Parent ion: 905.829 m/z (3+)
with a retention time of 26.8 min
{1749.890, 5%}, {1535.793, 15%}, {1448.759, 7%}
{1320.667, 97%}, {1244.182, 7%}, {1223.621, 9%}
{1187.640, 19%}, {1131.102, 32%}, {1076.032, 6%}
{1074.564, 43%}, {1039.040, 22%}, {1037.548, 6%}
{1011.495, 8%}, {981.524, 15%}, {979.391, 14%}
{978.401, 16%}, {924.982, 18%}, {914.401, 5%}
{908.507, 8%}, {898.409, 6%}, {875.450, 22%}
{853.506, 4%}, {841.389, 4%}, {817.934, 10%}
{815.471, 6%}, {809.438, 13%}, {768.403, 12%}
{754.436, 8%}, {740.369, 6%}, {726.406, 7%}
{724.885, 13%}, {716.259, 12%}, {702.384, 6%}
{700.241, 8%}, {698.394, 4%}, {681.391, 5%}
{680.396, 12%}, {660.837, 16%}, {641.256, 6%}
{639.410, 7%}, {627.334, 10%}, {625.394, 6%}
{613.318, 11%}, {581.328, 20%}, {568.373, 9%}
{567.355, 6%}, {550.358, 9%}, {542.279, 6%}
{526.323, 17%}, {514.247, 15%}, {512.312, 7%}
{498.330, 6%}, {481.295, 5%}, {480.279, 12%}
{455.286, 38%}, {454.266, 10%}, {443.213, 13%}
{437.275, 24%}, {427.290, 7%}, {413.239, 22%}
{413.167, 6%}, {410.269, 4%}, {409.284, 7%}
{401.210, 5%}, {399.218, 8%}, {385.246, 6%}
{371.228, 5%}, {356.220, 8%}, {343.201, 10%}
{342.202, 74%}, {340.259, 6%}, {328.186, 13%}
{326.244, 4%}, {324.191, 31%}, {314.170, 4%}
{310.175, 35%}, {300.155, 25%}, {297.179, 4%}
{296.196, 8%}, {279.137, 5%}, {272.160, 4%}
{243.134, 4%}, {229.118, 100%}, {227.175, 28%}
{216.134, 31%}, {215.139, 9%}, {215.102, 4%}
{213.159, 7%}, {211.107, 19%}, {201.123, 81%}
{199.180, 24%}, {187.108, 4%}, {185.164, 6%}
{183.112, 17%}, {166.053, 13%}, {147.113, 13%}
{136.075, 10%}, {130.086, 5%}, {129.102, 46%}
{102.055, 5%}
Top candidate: EVILLADLVDVSKPGEEVEVTGIYK, high, 99%
Modified residues: none; Molecular formula: C123H203N27O41; Intensity explained: 78%; Protein's organism: Saccharomyces cerevisiae
Fragment ions: [(102.055, "a1"), (129.102, "y1-H2O"), (130.086, "y1-NH3"), (136.075, "imm. Y"), (147.113, "y1"), (185.164, "int(VI-CO)"), (187.108, "int(VS)"), (199.180, "int(IL-CO)"), (201.123, "a2"), (211.107, "b2-H2O"), (213.159, "int(VI)"), (215.102, "int(VD)"), (216.134, "int(SK)"), (227.175, "int(IL)"), (229.118, "b2"), (272.160, "int(TGI)"), (300.155, "int(LAD)"), (310.175, "y2"), (314.170, "int(VDV)"), (324.191, "b3-H2O"), (326.244, "int(VIL)"), (328.186, "int(DLV)"), (340.259, "int(ILL)"), (342.202, "b3"), (371.228, "int(VTGI)"), (413.167, "int(PGEE)"), (413.239, "int(LLAD)"), (427.290, "a4"), (437.275, "b4-H2O"), (443.213, "int(DLVD)"), (455.286, "b4"), (480.279, "y4"), (550.358, "b5-H2O"), (568.373, "b5"), (581.328, "y5"), (639.410, "b6"), (660.837, "y12(2+)"), (680.396, "y6"), (724.885, "y13(2+)"), (754.436, "b7"), (768.403, "y14(2+)"), (809.438, "y7"), (817.934, "y15(2+)"), (875.450, "y16(2+)"), (908.507, "y8"), (924.982, "y17(2+)"), (981.524, "y18(2+)"), (1037.548, "y9"), (1039.040, "y19(2+)"), (1074.564, "y20(2+)"), (1131.102, "y21(2+)"), (1187.640, "y22(2+)"), (1223.621, "y11"), (1244.182, "y23(2+)"), (1320.667, "y12"), (1448.759, "y13"), (1535.793, "y14"), (1749.890, "y16")]

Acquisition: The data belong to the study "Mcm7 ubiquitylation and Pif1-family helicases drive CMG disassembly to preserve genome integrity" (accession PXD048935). Sample origin: Saccharomyces cerevisiae. Experimental condition: strain: W303 background; material: cell extract immunoprecipitate; time: mid S-phase; extract: IgG immunoprecipitation, gel lane cut into 40 slices. The protein sample was treated with trypsin for digestion. Data acquired on Orbitrap Exploris 480.